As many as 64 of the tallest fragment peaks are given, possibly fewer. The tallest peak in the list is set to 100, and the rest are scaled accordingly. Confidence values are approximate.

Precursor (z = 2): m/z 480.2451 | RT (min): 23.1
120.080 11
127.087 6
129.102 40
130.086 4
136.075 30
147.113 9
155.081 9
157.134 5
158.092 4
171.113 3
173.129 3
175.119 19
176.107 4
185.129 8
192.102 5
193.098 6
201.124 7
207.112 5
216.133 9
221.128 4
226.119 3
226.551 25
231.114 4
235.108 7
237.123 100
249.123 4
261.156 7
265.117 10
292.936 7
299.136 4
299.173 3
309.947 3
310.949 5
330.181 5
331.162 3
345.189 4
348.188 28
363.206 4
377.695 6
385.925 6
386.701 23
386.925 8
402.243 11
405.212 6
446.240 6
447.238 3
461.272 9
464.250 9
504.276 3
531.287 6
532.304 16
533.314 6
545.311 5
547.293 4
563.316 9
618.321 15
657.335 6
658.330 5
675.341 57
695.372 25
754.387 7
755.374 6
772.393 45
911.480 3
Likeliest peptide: TYYAISNK
P(correct): 99%
Other contenders: none found
Formula: C44H66N10O14
Calculated mass: 958.4760 Da
Explained intensity: 40%
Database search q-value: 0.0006
Neutral mass: 958.476 Da
Stretches of unproven order: T1-Y2
Marked peaks:
| m/z | ion |
|---|---|
| 237.123 | a2 |
| 129.102 | y1-H2O |
| 136.075 | imm(Y) |
| 348.188 | y3 |
| 695.372 | y6 |
| 532.304 | y5 |
| 265.117 | b2 |
| 461.272 | y4 |
| 147.113 | y1 |
| 261.156 | y2 |
| 330.181 | y3-H2O |
| 130.086 | y1-NH3 |
| 331.162 | y3-NH3 |
Further peaks fit a co-eluting peptide: SKFTVTPGSEQVR [z=3] - y1 175.119, b2 216.133, y3 402.243, b4 464.250, y4 531.287, b5 563.316, y5 618.321, y6 675.341, y7 772.393

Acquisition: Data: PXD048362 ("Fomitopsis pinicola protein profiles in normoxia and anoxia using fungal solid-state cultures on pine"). Derived from Fomitopsis pinicola. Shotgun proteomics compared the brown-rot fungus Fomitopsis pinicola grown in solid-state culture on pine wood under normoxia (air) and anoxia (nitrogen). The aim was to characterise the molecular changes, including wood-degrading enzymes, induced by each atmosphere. Proteins were proteolysed with trypsin. Instrument | Orbitrap Exploris 480.